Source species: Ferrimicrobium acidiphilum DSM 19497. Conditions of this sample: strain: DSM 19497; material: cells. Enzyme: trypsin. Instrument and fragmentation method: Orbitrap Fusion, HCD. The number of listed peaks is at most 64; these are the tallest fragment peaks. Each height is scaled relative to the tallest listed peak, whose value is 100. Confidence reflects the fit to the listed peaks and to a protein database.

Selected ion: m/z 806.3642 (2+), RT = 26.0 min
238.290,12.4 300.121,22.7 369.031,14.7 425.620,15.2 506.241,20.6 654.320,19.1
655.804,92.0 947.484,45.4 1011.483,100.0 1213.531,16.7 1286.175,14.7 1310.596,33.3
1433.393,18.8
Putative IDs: {"VSDPSDPM(+15.99)IQSYEK": 0.85}
Formula: C68H106N16O27S
Calculated mass: 1610.7134 Da
Error: +0.3 ppm
Share of listed intensity explained: 82%
Cleavages seen: 4 of 13
Precursor neutral mass: 1610.714 Da
Peptide ends: one end was not made by the enzyme
Order not shown by the fragments: V1-D3, S5-D6, P7-I9, Q10-K14
Fragment matches:
internal SDP 300.121
y8^2 506.241
y5 654.320
y11^2 655.804
y8-CH4SO 947.484
y8 1011.483
y10 1213.531
y11 1310.596